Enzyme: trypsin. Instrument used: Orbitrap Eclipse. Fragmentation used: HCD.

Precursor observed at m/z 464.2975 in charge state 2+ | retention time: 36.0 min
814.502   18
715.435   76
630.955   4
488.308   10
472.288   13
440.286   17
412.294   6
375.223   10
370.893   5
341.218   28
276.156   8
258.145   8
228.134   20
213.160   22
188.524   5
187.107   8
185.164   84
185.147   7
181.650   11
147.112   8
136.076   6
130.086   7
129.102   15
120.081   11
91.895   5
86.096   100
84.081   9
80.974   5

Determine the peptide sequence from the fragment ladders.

The precursor ion (m/z 464.2975, charge 2+) has a neutral mass of 926.580 Da.

y series read C-terminus first; origin at water plus a proton (19.018):
y1 147.112: +128.094 = K
y2 276.156: +129.044 = E
y3 375.223: +99.067 = V
y4 488.308: +113.085 = L/I
y(n) 715.435: +227.127 = a gap that may be A + R, or L/I + N, or Q + V (this step gives no order)
y(n) 814.502: +99.067 = V
Subtract the last y ion from the whole peptide (MH+): 113.09 = L/I

Reading from the N-terminal end, the b series starts at a proton (1.007):
b2 213.160: +212.153 = a gap that may be L/I + V (this step gives no order)
b(n) 341.218: +128.058 = a gap that may be Q, or A + G (this step gives no order)
b(n) 440.286: +99.068 = V

Combined: LV[gap 128.058]VLVEK. These steps give only the mass of each gap. Read L as L or I.

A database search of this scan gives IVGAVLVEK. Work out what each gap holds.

Gap 128.058 -> GA (128.059)
Its calculated mass is 926.580 Da, and the precursor gives 926.580.

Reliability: 99%
Peak labels:
imm. K-NH3: 84.081
imm. L/I: 86.096
y_1-H2O: 129.102
y_1-NH3: 130.086
y_1: 147.112
a_2: 185.164
b_2: 213.160
internal VGA: 228.134
y_2-H2O: 258.145
y_2: 276.156
b_4: 341.218
y_3: 375.223
a_5: 412.294
b_5: 440.286
y_4: 488.308
y_7: 715.435
y_8: 814.502